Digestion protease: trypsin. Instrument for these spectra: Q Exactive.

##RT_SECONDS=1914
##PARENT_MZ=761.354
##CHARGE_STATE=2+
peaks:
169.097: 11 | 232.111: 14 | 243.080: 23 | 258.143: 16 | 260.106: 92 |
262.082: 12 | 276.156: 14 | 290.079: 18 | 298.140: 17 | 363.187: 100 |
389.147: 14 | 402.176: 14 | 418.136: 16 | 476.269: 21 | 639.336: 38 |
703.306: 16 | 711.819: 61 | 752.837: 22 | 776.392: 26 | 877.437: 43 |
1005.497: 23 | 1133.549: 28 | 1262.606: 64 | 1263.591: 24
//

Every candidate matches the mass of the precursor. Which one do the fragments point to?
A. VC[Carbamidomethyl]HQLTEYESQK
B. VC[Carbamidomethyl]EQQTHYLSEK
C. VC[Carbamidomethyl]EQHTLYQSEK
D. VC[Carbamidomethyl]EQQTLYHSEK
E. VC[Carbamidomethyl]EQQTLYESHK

Answer: B

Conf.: 99%
Fragment annotation: [(232.111, "a2+"), (258.143, "y2-H2O+"), (260.106, "b2+"), (276.156, "y2+"), (290.079, "C[Carbamidomethyl]E internal"), (363.187, "y3+"), (389.147, "b3+"), (402.176, "THY internal"), (418.136, "C[Carbamidomethyl]EQ internal"), (476.269, "y4+"), (639.336, "y5+"), (703.306, "y11-NH3++"), (711.819, "y11++"), (752.837, "precursor-NH3++"), (776.392, "y6+"), (877.437, "y7+"), (1005.497, "y8+"), (1133.549, "y9+"), (1262.606, "y10+")]